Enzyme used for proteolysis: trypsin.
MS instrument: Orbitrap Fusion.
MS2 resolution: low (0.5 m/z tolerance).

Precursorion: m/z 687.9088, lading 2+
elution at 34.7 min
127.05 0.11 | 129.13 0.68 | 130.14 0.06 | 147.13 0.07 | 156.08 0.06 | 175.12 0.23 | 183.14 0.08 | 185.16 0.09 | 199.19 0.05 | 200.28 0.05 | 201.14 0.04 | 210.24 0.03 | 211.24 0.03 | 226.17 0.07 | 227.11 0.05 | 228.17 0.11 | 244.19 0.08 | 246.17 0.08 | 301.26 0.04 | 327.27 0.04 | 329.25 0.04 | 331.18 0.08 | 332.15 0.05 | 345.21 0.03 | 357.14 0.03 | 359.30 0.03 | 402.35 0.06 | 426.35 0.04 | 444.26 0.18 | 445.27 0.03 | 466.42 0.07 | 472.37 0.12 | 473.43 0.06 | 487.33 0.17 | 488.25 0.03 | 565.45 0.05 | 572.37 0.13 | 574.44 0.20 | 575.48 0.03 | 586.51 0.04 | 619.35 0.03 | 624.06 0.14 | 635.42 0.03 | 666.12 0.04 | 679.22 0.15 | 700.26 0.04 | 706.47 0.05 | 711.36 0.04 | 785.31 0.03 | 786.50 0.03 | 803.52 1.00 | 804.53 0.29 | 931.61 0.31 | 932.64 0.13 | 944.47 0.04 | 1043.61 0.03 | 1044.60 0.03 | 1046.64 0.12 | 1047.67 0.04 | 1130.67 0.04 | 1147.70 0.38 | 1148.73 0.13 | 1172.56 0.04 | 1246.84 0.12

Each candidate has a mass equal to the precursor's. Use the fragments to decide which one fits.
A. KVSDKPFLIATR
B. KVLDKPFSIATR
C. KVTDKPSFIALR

The answer is C, KVTDKPSFIALR. Ion types: b and y; matched: 7 for A, 6 for B and 18 for C.

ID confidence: confident, 98%
Peak identities: 175.12 y_1; 359.30 y_3; 472.37 y_4; 619.35 y_5; 706.47 y_6; 803.52 y_7; 402.35 y_7(2+); 931.61 y_8; 466.42 y_8(2+); 1046.64 y_9; 1147.70 y_10; 574.44 y_10(2+); 1246.84 y_11; 624.06 y_11(2+); 228.17 b_2; 329.25 b_3; 444.26 b_4; 572.37 b_5; 1130.67 y_10-NH3; 210.24 b_2-H2O; 211.24 b_2-NH3; 426.35 b_4-H2O; 200.28 a_2; 301.26 a_3; 679.22 precursor-H2O(2+); 445.27 b_4 13C; 804.53 y_7 13C; 932.64 y_8 13C; 1047.67 y_9 13C; 1148.73 y_10 13C